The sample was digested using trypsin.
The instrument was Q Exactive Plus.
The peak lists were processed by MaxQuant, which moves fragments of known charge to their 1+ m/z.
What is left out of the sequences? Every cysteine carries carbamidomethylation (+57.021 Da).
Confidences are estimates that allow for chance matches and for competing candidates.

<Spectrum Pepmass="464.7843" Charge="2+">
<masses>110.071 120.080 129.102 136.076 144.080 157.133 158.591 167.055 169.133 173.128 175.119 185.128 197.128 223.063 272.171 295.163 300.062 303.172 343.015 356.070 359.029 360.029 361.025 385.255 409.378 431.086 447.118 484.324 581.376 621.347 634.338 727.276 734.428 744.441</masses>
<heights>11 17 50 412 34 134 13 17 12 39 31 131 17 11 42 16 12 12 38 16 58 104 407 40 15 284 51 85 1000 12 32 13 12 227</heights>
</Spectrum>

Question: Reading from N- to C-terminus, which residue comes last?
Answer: The residue is arginine (R).

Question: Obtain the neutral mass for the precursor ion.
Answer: 927.554 Da [(m/z − 1.00728) × 2].

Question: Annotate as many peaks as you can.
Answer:
| m/z | ion |
|---|---|
| 175.119 | y1 |
| 272.171 | y2 |
| 385.255 | y3 |
| 484.324 | y4 |
| 581.376 | y5 |
| 744.441 | y6 |
| 185.128 | b2 |
| 157.133 | a2 |
| 169.133 | int. PV-CO |
| 197.128 | int. PV |
| 136.076 | immonium Y |

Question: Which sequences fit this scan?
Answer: ALYPVIPR
Probability: 0.99

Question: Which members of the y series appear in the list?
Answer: y1, y2, y3, y4, y5 and y6.

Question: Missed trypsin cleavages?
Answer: No, none.

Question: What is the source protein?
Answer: Polyribonucleotide nucleotidyltransferase 1, mitochondrial (PNPT1, Q8TCS8), residues 457 to 464.